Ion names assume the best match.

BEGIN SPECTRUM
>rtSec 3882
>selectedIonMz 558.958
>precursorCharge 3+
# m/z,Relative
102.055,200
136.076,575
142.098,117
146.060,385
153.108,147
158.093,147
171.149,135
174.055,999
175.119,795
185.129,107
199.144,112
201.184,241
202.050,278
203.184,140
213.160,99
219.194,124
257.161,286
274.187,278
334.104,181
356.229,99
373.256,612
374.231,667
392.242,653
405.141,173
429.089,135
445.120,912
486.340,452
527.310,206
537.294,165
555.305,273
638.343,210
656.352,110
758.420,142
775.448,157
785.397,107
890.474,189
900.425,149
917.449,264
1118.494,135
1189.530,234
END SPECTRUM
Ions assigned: y1 +R at 175.119, y2 +V at 274.187, y3 +V at 373.256, y4 +I at 486.340, y6 +W[Dioxidation]A at 775.448, y7 +D at 890.474, b1 +[iTRAQ8plex]-S at 392.242, b2 +Y at 555.305, b3 +T at 656.352, b4 +E at 785.397, b5 +D at 900.425, b6 +W[Dioxidation] at 1118.494, b7 +A at 1189.530, y1-NH3 at 158.093, y2-NH3 at 257.161, y3-NH3 at 356.229, y6-NH3 at 758.420, b2-H2O at 537.294, b3-H2O at 638.343, a2 at 527.310, internal-VV-CO at 171.149, internal-AI at 185.129, internal-VV at 199.144, internal-IV at 213.160, internal-DW[Dioxidation] at 334.104, internal-DW[Dioxidation]A at 405.141, imm E at 102.055, imm Y at 136.076
Sequences that fit:
#1 [iTRAQ8plex]-SYTEDW[Dioxidation]AIVVR, probability 0.90
Chemical formula: C68[13C]7H115N18[15N]O24 | Monoisotopic mass: 1673.8568 Da | Backbone bonds with an ion: 10 of 10 | Neutral mass: 1673.852 Da | Order not shown by the fragments: none

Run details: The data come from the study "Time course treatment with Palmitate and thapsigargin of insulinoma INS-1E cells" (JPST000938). The sample was prepared from Rattus rattus. Recorded for this sample: material: INS-1E insulinoma cells; strain: INS-1E. Protein digestion was performed with trypsin. Fragmentation by HCD; spectra measured on LTQ Orbitrap Velos.